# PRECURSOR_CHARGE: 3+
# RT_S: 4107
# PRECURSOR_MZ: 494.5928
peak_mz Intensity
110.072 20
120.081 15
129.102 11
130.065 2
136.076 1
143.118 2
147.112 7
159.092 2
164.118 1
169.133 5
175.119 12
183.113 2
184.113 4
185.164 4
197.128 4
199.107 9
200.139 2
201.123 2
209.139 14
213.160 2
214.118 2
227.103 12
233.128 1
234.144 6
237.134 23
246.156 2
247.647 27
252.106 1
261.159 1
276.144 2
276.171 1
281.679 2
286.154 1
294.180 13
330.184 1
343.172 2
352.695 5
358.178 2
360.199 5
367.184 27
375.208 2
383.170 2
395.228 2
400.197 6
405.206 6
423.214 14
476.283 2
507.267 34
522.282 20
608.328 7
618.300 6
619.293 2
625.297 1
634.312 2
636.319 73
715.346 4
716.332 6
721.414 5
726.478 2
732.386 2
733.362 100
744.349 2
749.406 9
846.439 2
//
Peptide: HVWVNLPEFNAR
Confidence: 0.99
Modifications: none | Formula: C69H100N20O17 | Monoisotopic mass: 1480.7575 Da | Precursor mass error: -0.6 ppm | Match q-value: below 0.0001 | Protein's organism: Paracoccus denitrificans | Measured neutral mass: 1480.757 Da
Annotated peaks: 110.072 [imm. H], 120.081 [imm. F], 159.092 [imm. W], 175.119 [y1], 199.107 [int. PE-CO], 209.139 [a2], 214.118 [int. VN], 227.103 [int. PE], 237.134 [b2], 246.156 [y2], 286.154 [int. VW], 343.172 [y3-NH3], 358.178 [y6-H2O^2], 360.199 [y3], 367.184 [y6^2], 375.208 [b6^2], 400.197 [int. WVN], 405.206 [b3-H2O], 423.214 [b3], 507.267 [y4], 522.282 [b4], 608.328 [a5], 618.300 [y5-H2O], 619.293 [b5-NH3], 636.319 [b5], 715.346 [y6-H2O], 716.332 [y6-NH3], 721.414 [a6], 732.386 [b6-NH3], 733.362 [y6], 749.406 [b6], 846.439 [y7]

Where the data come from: Biological source: Paracoccus denitrificans SD1. Experimental condition: material: cells. The proteins had been digested by trypsin. Note that the data were acquired on Orbitrap Exploris 480 with HCD fragmentation.